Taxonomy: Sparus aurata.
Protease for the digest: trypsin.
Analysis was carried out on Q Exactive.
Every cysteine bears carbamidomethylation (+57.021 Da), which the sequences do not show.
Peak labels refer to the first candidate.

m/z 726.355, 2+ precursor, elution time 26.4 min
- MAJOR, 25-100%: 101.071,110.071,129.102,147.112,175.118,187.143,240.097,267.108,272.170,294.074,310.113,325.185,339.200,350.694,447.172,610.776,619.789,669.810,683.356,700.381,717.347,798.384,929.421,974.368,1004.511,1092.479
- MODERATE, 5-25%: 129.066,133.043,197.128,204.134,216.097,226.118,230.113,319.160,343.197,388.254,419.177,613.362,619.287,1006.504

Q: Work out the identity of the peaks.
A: y1 (175.118), y2 (272.170), y6 (700.381), y6++ (350.694), y10++ (619.287), y11++ (669.810), b3 (343.197), y6-NH3 (683.356), y7-NH3 (798.384), y8-NH3 (929.421), y9-NH3 (1092.479), y10-NH3++ (610.776), b2-H2O (197.128), b3-H2O (325.185), a2 (187.143), p-H2O++ (717.347), internal SQ (216.097), internal TQ (230.113), imm(Q) (101.071), y10++ 13C (619.789)

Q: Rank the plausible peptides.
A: LTQYMDSQGRPR
Estimated probability: 99%
Lower-ranked matches: none in contention